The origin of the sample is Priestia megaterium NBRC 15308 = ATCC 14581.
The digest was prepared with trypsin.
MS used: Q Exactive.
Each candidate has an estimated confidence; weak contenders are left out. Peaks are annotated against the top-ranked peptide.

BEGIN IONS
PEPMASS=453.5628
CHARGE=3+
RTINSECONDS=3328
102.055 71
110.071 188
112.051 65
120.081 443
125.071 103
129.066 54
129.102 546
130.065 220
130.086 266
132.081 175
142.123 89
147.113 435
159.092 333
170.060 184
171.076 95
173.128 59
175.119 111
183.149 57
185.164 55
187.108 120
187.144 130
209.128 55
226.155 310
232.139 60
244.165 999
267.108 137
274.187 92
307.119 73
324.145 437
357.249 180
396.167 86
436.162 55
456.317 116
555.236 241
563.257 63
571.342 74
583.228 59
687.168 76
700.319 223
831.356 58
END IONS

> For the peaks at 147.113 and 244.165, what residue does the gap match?
gap=97.052; residue=proline (P); residue mass=97.053

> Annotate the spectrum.
244.17 (y2) | 129.10 (y1-H2O) | 120.08 (imm F) | 324.15 (b2) | 147.11 (y1) | 159.09 (imm W) | 226.16 (y2-H2O) | 130.09 (y1-NH3) | 110.07 (imm H) | 357.25 (y3) | 267.11 (int(HE)) | 456.32 (y4) | 571.34 (y5) | 102.06 (imm E)

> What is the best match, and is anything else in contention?
WHEFSTDVLPK [secure, 99%]

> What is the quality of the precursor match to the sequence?
The m/z should be 453.5628 in theory, so the error is -0.1 ppm.

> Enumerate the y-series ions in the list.
y1, y2, y3, y4 and y5.